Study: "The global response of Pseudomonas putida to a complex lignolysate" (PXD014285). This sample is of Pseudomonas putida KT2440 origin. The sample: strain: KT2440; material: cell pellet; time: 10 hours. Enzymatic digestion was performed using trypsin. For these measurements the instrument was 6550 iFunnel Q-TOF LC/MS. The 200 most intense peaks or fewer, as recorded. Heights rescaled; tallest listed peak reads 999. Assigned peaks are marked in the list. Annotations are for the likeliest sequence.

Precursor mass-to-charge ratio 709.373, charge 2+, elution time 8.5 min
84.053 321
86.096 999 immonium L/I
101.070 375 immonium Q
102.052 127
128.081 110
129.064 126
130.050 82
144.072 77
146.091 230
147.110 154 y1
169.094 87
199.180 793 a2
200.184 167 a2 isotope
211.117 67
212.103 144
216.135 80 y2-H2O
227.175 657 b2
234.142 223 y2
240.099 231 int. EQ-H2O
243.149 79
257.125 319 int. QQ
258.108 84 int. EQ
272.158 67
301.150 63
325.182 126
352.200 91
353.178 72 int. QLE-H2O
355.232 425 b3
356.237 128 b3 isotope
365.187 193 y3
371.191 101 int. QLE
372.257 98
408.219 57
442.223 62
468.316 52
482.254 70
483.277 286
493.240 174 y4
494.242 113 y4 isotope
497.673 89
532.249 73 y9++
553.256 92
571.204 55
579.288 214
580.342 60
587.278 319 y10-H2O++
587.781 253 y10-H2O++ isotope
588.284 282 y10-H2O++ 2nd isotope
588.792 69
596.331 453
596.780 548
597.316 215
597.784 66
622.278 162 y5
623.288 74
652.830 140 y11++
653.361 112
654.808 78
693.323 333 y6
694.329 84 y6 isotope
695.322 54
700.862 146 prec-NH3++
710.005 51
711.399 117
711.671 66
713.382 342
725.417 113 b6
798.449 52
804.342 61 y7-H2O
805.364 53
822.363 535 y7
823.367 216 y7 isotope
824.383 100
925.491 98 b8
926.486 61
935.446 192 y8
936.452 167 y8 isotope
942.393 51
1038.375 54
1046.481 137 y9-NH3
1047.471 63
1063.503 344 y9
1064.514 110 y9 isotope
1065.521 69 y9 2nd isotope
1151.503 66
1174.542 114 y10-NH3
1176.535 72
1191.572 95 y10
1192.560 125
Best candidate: IIQQLEAEQMSK, 0.45 / IIQQIEAEQMSK, 0.45
Observed mass: 1416.731 Da